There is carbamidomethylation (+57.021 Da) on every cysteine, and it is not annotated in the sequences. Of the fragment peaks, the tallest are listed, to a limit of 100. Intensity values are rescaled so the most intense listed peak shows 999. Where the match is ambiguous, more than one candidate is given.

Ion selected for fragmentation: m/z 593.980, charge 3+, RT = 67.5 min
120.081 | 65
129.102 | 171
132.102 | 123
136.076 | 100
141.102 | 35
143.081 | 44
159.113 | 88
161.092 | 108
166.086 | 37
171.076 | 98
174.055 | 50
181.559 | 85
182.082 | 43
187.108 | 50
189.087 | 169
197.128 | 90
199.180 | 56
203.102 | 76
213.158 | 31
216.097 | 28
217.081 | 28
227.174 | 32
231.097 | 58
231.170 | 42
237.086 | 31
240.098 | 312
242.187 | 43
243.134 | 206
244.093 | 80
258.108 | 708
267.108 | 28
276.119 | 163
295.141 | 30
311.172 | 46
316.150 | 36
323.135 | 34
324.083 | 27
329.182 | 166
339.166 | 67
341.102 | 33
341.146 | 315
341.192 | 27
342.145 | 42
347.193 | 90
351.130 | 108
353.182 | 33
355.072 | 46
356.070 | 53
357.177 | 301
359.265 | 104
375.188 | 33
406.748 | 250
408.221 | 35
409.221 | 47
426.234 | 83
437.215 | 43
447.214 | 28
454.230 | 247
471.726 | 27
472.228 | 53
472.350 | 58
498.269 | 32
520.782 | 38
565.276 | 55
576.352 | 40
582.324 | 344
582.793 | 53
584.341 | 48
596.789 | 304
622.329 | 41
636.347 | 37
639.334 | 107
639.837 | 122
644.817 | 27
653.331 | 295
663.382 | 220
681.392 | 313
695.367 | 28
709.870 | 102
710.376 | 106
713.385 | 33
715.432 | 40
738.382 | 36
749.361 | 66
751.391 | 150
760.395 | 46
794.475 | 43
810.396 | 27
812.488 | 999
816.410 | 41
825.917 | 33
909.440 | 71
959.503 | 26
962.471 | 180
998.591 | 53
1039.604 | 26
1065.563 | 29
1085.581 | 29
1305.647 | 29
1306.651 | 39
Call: IGEHQVEDRQLITEL [90%]
Modifications: none
Formula: C76H126N22O27
Monoisotopic mass: 1778.9163 Da
Explained intensity: 16%
From protein: Synapsin-2 (SYN2, Q92777)
Observed mass: 1778.918 Da
Annotated peaks:
132.10,y1+
437.22,b4+
565.28,b5+
596.79,b10++
1305.65,b11+
653.33,b11++
709.87,b12++
760.40,b13++
243.13,y2-H2O+
644.82,b11-NH3++
751.39,b13-H2O++
816.41,b14-NH3++
409.22,a4+
710.38,b12++ isotope
1306.65,b11+ isotope
Apparently also in the isolation window: TSSVPGADIKVL (2+), giving b2+ 189.09, y2+ 231.17, b3+ 276.12, y3+ 359.27, b4+ 375.19, y4+ 472.35, y7+ 715.43, y8+ 812.49, y10+ 998.59

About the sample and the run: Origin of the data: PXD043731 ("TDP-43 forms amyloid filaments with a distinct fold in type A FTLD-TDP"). Sample organism: Homo sapiens. The study determines cryo-EM structures of assembled TDP-43 filaments from prefrontal cortex of individuals with type A FTLD-TDP. Mass spectrometry of the sarkosyl-insoluble, pronase-treated filament fraction was used to identify post-translational modifications of assembled TDP-43. The two runs are STAGE-tip fractions of chymotryptic digests; there is no control group. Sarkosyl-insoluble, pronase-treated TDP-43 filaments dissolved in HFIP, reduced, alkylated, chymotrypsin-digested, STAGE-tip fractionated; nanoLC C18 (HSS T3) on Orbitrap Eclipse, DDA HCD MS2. Proteins were subjected to digestion with chymotrypsin. These are HCD spectra acquired on Orbitrap Eclipse.